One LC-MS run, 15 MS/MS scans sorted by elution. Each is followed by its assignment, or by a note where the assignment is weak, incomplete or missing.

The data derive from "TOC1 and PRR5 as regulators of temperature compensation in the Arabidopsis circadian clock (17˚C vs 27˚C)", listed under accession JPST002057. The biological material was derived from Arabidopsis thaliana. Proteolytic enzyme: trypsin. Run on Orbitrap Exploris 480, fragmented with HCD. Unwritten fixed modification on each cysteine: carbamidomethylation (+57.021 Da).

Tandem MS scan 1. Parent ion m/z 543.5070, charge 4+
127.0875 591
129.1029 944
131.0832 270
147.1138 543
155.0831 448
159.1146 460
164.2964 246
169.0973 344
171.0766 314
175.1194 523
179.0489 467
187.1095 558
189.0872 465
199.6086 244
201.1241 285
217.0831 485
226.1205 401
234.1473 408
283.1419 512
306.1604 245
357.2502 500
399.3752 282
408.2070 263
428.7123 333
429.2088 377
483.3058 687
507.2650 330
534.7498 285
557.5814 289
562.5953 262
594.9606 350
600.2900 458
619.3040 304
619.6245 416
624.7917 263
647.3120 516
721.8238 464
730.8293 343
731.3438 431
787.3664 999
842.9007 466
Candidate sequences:
* VSEGPQLENNKDESHCISK (99%)
Modified residues: only the fixed ones | Chemical formula: C88H143N27O35S | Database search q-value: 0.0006
Interpreted peaks: 129.1029 [y1-H2O+], 147.1138 [y1+], 159.1146 [a2+], 169.0973 [b2-H2O+], 187.1095 [b2+], 234.1473 [y2+], 283.1419 [int(GPQ)], 507.2650 [y4+], 600.2900 [y15+++], 619.3040 [y16+++], 647.3120 [b12-H2O++], 721.8238 [y12-H2O++], 730.8293 [y12++], 787.3664 [y13++], 842.9007 [y14-NH3++]

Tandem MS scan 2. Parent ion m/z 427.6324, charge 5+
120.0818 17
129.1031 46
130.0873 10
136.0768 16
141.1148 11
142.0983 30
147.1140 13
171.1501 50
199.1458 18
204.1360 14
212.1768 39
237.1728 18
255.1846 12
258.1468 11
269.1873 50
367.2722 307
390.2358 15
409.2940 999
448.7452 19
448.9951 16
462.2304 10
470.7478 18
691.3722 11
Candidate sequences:
* VVSGPGEKPMIVVNHKGEEK (60%)
Interpreted peaks: 129.1031 [y1-H2O+], 130.0873 [y1-NH3+], 147.1140 [y1+], 171.1501 [a2+], 199.1458 [b2+], 258.1468 [y2-H2O+], 462.2304 [y8-NH3++], 470.7478 [y8++]

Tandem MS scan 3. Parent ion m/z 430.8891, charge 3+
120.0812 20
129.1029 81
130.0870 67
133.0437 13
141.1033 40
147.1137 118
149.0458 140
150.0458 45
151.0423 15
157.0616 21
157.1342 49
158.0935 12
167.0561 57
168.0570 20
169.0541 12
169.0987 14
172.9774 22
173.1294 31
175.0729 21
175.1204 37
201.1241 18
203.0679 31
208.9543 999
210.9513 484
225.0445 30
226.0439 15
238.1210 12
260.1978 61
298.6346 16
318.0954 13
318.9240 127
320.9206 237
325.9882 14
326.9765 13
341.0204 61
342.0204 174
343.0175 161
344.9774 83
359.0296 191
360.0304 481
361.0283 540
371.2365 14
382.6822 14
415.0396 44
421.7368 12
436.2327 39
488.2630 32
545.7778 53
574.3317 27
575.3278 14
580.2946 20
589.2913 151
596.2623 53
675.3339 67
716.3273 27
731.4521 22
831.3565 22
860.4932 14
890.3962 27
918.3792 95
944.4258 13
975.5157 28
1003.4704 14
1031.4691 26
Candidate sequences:
* ISDDESRVELK (90%)
Modified residues: none | Chemical formula: C53H91N15O22 | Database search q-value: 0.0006
Interpreted peaks: 129.1029 [y1-H2O+], 130.0870 [y1-NH3+], 147.1137 [y1+], 173.1294 [a2+], 201.1241 [b2+], 260.1978 [y2+], 371.2365 [y3-H2O+], 421.7368 [y7-H2O++], 488.2630 [y8++], 545.7778 [y9++], 580.2946 [y10-H2O++], 589.2913 [y10++], 731.4521 [y6+], 860.4932 [y7+], 975.5157 [y8+], 1003.4704 [a9+], 1031.4691 [b9+]

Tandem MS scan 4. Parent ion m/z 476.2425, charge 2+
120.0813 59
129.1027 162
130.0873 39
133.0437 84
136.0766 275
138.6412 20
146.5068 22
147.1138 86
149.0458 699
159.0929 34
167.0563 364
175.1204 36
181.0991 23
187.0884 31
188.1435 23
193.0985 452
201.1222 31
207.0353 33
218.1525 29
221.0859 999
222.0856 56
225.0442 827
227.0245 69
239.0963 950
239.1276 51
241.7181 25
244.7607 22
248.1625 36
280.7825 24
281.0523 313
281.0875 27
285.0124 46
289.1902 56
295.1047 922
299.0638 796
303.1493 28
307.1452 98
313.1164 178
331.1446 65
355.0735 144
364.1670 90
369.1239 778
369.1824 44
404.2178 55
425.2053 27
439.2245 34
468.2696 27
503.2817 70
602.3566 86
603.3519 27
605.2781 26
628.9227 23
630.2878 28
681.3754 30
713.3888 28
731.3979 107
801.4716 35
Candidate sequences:
* GYEVVDAAK (90%)
Modified residues: none | Chemical formula: C42H66N10O15 | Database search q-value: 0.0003
Interpreted peaks: 129.1027 [y1-H2O+], 130.0873 [y1-NH3+], 136.0766 [immonium Y], 147.1138 [y1+], 193.0985 [a2+], 201.1222 [y2-NH3+], 218.1525 [y2+], 289.1902 [y3+], 404.2178 [y4+], 439.2245 [y8-NH3++], 503.2817 [y5+], 602.3566 [y6+], 713.3888 [y7-H2O+], 731.3979 [y7+]

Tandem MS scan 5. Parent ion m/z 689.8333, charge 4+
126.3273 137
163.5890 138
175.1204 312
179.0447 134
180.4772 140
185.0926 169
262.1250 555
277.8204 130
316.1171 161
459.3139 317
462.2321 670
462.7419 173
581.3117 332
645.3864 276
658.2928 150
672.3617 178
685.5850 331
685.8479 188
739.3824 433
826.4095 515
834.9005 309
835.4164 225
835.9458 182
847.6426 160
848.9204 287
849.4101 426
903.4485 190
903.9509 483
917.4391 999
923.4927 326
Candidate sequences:
* RPNASENQSSGDRPSLHPSSASAFTR (60%)
Interpreted peaks: 175.1204 [y1+], 185.0926 [int(PS)], 462.2321 [y9++], 581.3117 [y5+], 685.5850 [precursor-NH3++++], 739.3824 [y7+], 826.4095 [y8+], 834.9005 [y16-NH3++], 848.9204 [b16++], 917.4391 [b17++]

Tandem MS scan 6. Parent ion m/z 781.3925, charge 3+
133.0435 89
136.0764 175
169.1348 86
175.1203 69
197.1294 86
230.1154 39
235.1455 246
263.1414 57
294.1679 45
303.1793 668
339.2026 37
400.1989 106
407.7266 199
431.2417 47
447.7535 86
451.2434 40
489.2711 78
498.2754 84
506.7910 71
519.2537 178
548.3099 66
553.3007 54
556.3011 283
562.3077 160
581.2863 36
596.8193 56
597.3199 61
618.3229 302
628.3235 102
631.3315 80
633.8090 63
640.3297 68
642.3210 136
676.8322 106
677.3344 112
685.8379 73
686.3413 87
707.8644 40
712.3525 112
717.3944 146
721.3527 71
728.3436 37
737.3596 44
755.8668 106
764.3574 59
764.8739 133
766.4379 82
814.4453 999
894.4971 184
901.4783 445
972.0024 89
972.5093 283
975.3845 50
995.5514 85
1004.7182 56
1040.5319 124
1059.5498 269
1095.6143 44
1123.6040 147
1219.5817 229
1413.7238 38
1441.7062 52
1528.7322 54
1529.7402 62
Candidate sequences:
* YVHRPLQTQCSASPVVTDQR (99%)
Modified residues: only the fixed ones | Chemical formula: C99H160N32O32S | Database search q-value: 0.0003
Interpreted peaks: 133.0435 [immonium C(cam)], 136.0764 [immonium Y], 169.1348 [int(PV-CO)], 175.1203 [y1+], 197.1294 [int(PV)], 230.1154 [int(QT)], 235.1455 [a2+], 263.1414 [b2+], 294.1679 [int(HR)], 303.1793 [y2+], 339.2026 [int(PLQ)], 400.1989 [b3+], 407.7266 [y7++], 447.7535 [b7++], 451.2434 [y8++], 489.2711 [b8-H2O++], 498.2754 [b8++], 519.2537 [y4+], 553.3007 [b9-H2O++], 556.3011 [b4+], 562.3077 [b9++], 618.3229 [y5+], 633.8090 [b10-NH3++], 640.3297 [int(PVVTDQ)], 642.3210 [b10++], 676.8322 [b11-H2O++], 677.3344 [b11-NH3++], 685.8379 [b11++], 686.3413 [b11++ iso1], 712.3525 [b12-H2O++], 717.3944 [y6+], 721.3527 [b12++], 728.3436 [int(PLQTQC)], 755.8668 [b13-H2O++], 764.8739 [b13++], 766.4379 [b6+], 814.4453 [y7+], 894.4971 [b7+], 901.4783 [y8+], 972.0024 [y17++], 972.5093 [y9+], 995.5514 [b8+], 1040.5319 [y18++], 1059.5498 [y10+], 1095.6143 [a9+], 1123.6040 [b9+], 1219.5817 [y11+], 1441.7062 [b12+], 1528.7322 [b13+], 1529.7402 [b13+ iso1]

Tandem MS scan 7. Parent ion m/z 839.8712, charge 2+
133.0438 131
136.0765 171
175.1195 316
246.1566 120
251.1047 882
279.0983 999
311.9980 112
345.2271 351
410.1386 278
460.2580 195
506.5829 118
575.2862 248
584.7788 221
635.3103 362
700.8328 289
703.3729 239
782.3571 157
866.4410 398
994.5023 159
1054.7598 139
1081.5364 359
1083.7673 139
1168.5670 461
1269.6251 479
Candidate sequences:
* DYMTSSQYKDDVAR (99%)
Modified residues: none | Chemical formula: C70H107N19O27S | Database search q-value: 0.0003
Interpreted peaks: 136.0765 [immonium Y], 175.1195 [y1+], 246.1566 [y2+], 251.1047 [a2+], 279.0983 [b2+], 345.2271 [y3+], 410.1386 [b3+], 460.2580 [y4+], 575.2862 [y5+], 584.7788 [y10++], 635.3103 [y11++], 700.8328 [y12++], 703.3729 [y6+], 782.3571 [y13++], 866.4410 [y7+], 994.5023 [y8+], 1081.5364 [y9+], 1168.5670 [y10+], 1269.6251 [y11+]

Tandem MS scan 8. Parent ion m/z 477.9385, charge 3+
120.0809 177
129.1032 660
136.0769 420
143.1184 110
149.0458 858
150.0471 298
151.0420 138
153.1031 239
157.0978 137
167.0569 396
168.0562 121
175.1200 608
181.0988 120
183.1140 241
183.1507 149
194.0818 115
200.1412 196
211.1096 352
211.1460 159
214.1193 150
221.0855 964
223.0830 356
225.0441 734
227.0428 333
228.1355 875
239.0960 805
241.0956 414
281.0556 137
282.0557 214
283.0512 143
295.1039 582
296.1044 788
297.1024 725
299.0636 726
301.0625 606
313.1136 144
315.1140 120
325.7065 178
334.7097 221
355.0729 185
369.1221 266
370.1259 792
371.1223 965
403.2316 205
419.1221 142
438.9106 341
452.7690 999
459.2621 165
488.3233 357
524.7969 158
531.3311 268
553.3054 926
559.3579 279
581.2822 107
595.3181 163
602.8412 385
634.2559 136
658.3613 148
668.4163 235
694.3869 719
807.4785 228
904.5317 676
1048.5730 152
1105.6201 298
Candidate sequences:
* VQVGGSPLYKVER (99%)
Modified residues: none | Chemical formula: C64H106N18O19 | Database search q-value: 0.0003
Interpreted peaks: 136.0769 [immonium Y], 175.1200 [y1+], 200.1412 [a2+], 211.1096 [b2-NH3+], 214.1193 [int(VGG)], 228.1355 [b2+], 403.2316 [y3+], 452.7690 [y7++], 524.7969 [y9++], 531.3311 [y4+], 553.3054 [y10++], 602.8412 [y11++], 658.3613 [y12-NH3++], 694.3869 [y5+], 807.4785 [y6+], 904.5317 [y7+]

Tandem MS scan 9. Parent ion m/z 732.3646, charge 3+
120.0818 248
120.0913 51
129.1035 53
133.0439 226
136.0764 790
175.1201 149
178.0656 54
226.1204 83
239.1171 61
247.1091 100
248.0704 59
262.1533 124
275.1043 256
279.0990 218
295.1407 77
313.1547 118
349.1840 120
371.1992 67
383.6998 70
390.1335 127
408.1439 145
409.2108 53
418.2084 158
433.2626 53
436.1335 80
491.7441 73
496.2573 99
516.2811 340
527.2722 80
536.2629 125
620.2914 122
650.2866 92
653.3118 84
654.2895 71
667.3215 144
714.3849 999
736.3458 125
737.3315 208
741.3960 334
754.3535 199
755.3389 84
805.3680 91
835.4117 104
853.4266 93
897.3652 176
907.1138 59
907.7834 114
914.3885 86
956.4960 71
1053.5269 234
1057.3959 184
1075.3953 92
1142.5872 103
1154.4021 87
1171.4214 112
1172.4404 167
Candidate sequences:
* THGQTQISFAAPTNPQPSQGK (90%)
Modified residues: none | Chemical formula: C94H147N29O32 | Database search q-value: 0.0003
Interpreted peaks: 120.0818 [immonium F], 129.1035 [y1-H2O+], 239.1171 [b2+], 295.1407 [int(PTN-H2O)], 313.1547 [int(PTN)], 371.1992 [y7++], 383.6998 [b7++], 418.2084 [b8-H2O++], 491.7441 [b9-H2O++], 516.2811 [y5+], 527.2722 [y10++], 536.2629 [b10++], 653.3118 [b6+], 741.3960 [y7+], 835.4117 [b8-H2O+], 853.4266 [b8+], 956.4960 [y9+], 1053.5269 [y10+], 1142.5872 [b11+]

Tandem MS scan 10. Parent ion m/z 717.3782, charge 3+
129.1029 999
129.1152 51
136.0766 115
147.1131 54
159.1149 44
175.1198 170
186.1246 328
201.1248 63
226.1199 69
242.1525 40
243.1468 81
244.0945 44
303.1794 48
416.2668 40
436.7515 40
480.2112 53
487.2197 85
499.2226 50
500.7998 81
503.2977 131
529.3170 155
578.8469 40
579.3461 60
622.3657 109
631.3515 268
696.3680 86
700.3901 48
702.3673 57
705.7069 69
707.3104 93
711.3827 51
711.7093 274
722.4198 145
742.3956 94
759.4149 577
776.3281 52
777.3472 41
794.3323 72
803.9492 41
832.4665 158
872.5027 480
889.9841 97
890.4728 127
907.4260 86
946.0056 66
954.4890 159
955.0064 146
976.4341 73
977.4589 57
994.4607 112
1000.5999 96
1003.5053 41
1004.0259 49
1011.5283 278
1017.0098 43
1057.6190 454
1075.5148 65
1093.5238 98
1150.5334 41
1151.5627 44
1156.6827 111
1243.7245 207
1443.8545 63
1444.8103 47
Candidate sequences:
* KNEDGYSLSVGKIQQSLQR (99%)
Modified residues: none | Chemical formula: C91H152N28O32 | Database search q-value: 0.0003
Interpreted peaks: 129.1152 [immonium R], 136.0766 [immonium Y], 175.1198 [y1+], 186.1246 [int(GK)], 201.1248 [int(SL)], 226.1199 [b2-NH3+], 242.1525 [int(IQ)], 243.1468 [b2+], 244.0945 [int(NE)], 303.1794 [y2+], 416.2668 [y3+], 436.7515 [y7++], 487.2197 [b4+], 500.7998 [y8++], 503.2977 [y4+], 529.3170 [y9++], 578.8469 [y10++], 622.3657 [y11++], 631.3515 [y5+], 696.3680 [b13++], 707.3104 [b6+], 711.3827 [precursor-H2O+++], 711.7093 [precursor-NH3+++], 722.4198 [y13++], 742.3956 [y6-NH3+], 759.4149 [y6+], 776.3281 [b7-H2O+], 794.3323 [b7+], 803.9492 [y14++], 832.4665 [y15++], 872.5027 [y7+], 889.9841 [y16++], 907.4260 [b8+], 946.0056 [y17-NH3++], 954.4890 [y17++], 976.4341 [b9-H2O+], 994.4607 [b9+], 1000.5999 [y8+], 1011.5283 [y18++], 1057.6190 [y9+], 1075.5148 [b10-H2O+], 1093.5238 [b10+], 1150.5334 [b11+], 1156.6827 [y10+], 1243.7245 [y11+], 1443.8545 [y13+]

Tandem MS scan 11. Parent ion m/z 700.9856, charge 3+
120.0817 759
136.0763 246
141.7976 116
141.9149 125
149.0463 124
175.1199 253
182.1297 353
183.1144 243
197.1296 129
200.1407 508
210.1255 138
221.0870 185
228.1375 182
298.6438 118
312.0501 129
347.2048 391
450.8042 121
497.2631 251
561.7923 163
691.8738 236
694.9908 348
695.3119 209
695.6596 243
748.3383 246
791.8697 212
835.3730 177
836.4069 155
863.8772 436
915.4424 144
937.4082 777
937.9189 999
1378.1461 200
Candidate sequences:
* QVFGSSEEDEFRVEDTAR (90%)
Modified residues: none | Chemical formula: C88H133N25O35 | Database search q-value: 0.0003
Interpreted peaks: 120.0817 [immonium F], 175.1199 [y1+], 200.1407 [a2+], 210.1255 [b2-H2O+], 228.1375 [b2+], 347.2048 [y3+], 497.2631 [y8++], 694.9908 [precursor-H2O+++], 695.3119 [precursor-NH3+++], 748.3383 [y12++], 835.3730 [y14++], 863.8772 [y15++], 937.4082 [y16++]

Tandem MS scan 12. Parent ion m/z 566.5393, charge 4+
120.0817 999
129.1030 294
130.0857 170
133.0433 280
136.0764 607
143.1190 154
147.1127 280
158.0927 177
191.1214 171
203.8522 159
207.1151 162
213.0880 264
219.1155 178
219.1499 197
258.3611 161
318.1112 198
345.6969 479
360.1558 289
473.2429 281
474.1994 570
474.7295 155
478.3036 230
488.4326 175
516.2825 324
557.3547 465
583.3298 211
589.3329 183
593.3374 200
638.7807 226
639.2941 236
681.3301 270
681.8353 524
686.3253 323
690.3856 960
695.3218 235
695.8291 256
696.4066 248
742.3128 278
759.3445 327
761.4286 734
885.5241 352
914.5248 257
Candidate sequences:
* SRDDPNGKFSDGLIAPDFLAK (90%)
Modified residues: none | Chemical formula: C100H155N27O33 | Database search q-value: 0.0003
Interpreted peaks: 120.0817 [immonium F], 129.1030 [y1-H2O+], 130.0857 [y1-NH3+], 147.1127 [y1+], 213.0880 [int(DP)], 345.6969 [y6++], 360.1558 [int(PDF)], 473.2429 [int(PDFL)], 474.1994 [b4+], 478.3036 [y4+], 593.3374 [y5+], 638.7807 [b12++], 686.3253 [b13-H2O++], 690.3856 [y6+], 695.3218 [b13++], 695.8291 [b13++ iso1], 742.3128 [b7+], 761.4286 [y7+]

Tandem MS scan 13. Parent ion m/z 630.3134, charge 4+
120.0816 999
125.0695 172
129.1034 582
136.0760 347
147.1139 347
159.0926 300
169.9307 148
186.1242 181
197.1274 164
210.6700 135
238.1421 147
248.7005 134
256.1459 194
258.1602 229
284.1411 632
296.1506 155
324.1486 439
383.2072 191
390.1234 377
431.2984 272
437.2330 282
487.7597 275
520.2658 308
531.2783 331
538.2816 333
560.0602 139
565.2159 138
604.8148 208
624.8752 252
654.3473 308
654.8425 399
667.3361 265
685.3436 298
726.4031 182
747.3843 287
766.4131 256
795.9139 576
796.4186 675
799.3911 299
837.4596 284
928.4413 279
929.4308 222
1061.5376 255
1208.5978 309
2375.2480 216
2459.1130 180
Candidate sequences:
* HWITFNEPWVFSHAGYDVGKK (99%)
Modified residues: none | Chemical formula: C121H164N30O30 | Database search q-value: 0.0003
Interpreted peaks: 120.0816 [immonium F], 129.1034 [y1-H2O+], 136.0760 [immonium Y], 147.1139 [y1+], 159.0926 [immonium W], 186.1242 [int(GK)], 256.1459 [y7+++], 284.1411 [int(PW)], 296.1506 [a2+], 324.1486 [b2+], 431.2984 [y4+], 437.2330 [b3+], 487.7597 [y9++], 520.2658 [b4-H2O+], 531.2783 [y10++], 538.2816 [b4+], 604.8148 [y11++], 654.3473 [y12++], 667.3361 [b5-H2O+], 685.3436 [b5+], 747.3843 [y13++], 766.4131 [y7+], 795.9139 [y14++], 796.4186 [y14++ iso1], 799.3911 [b6+], 837.4596 [y8+], 928.4413 [b7+], 1061.5376 [y10+], 1208.5978 [y11+]

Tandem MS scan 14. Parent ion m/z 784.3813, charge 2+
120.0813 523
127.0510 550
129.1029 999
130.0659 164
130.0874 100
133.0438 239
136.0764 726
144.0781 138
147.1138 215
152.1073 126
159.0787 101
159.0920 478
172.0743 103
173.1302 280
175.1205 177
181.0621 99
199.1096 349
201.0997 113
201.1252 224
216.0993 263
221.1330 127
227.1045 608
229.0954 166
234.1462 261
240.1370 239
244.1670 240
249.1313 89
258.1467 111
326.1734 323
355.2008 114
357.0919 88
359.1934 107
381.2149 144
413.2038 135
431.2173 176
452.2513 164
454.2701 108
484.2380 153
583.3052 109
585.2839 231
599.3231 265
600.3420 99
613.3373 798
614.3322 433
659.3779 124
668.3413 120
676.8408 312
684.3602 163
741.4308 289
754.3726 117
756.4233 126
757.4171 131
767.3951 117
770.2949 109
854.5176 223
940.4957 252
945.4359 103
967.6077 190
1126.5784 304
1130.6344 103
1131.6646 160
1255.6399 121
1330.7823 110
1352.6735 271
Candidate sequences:
* TNPEWNQVFAFSK (99%)
Modified residues: none | Chemical formula: C73H102N18O21 | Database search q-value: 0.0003
Interpreted peaks: 120.0813 [immonium F], 129.1029 [y1-H2O+], 130.0874 [y1-NH3+], 147.1138 [y1+], 159.0920 [immonium W], 216.0993 [b2+], 234.1462 [y2+], 381.2149 [y3+], 452.2513 [y4+], 599.3231 [y5+], 676.8408 [y11++], 940.4957 [y8+], 1126.5784 [y9+], 1352.6735 [y11+]

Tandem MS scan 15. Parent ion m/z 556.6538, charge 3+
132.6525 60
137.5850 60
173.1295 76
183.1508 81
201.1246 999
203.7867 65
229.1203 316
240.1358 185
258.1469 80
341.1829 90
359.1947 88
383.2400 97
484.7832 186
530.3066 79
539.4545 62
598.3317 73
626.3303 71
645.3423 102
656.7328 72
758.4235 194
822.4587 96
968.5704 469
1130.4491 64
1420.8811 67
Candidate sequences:
* DLLGSLTPILDFHVK (90%)
Modified residues: none | Chemical formula: C78H126N18O22 | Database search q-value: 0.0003
Interpreted peaks: 201.1246 [a2+], 229.1203 [b2+], 240.1358 [int(LGS-H2O)], 258.1469 [int(LGS)], 359.1947 [int(GSLT)], 383.2400 [y3+], 484.7832 [y8++], 530.3066 [y4+], 645.3423 [y5+], 758.4235 [y6+], 968.5704 [y8+]